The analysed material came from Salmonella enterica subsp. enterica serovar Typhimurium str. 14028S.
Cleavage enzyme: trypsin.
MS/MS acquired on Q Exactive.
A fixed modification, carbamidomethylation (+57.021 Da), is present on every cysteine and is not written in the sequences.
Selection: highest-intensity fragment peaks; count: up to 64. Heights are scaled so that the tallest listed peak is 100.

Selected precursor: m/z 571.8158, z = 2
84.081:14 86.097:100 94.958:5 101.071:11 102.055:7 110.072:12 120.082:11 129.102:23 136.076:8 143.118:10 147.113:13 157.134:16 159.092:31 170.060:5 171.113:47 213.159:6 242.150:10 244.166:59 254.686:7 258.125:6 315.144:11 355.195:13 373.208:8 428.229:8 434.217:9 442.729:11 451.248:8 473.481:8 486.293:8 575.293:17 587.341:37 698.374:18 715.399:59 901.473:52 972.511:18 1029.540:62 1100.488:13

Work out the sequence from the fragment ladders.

The precursor has m/z 571.8158 and charge 2+, which gives a neutral mass of 1141.617 Da.

y ladder, read from the C-terminal end, beginning with water plus a proton (19.018):
y1 147.113: +128.095 = K
y2 244.166: +97.053 = P
y3 373.208: +129.042 = E
y4 486.293: +113.085 = L/I
y5 587.341: +101.048 = T
y6 715.399: +128.058 = Q
y7 901.473: +186.074 = W
y8 972.511: +71.038 = A
y9 1029.540: +57.029 = G
Beyond the last y ion, up to the whole peptide (MH+): 113.08 = L/I

b ladder (N-terminus first), start = proton (1.007):
b2 171.113: +170.106 = a gap that could be A + V, or G + L/I
b3 242.150: +71.037 = A
b4 428.229: +186.079 = W

The peptide assignment is LGAWQTLEPK, for which the calculated mass is 1141.613 Da. The ladders do not distinguish L from I.

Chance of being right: 99%
Fragment ions: 86.097 = imm(L/I), 1029.540 = y9, 244.166 = y2, 715.399 = y6, 901.473 = y7, 171.113 = b2, 587.341 = y5, 159.092 = imm(W), 129.102 = y1-H2O, 698.374 = y6-NH3, 972.511 = y8, 84.081 = imm(K-NH3), 355.195 = y3-H2O, 147.113 = y1, 315.144 = int. WQ, 101.071 = imm(Q), 442.729 = y7-NH3++, 242.150 = b3, 143.118 = a2, 428.229 = b4, 486.293 = y4, 373.208 = y3, 451.248 = y7++, 102.055 = imm(E), 258.125 = int. AW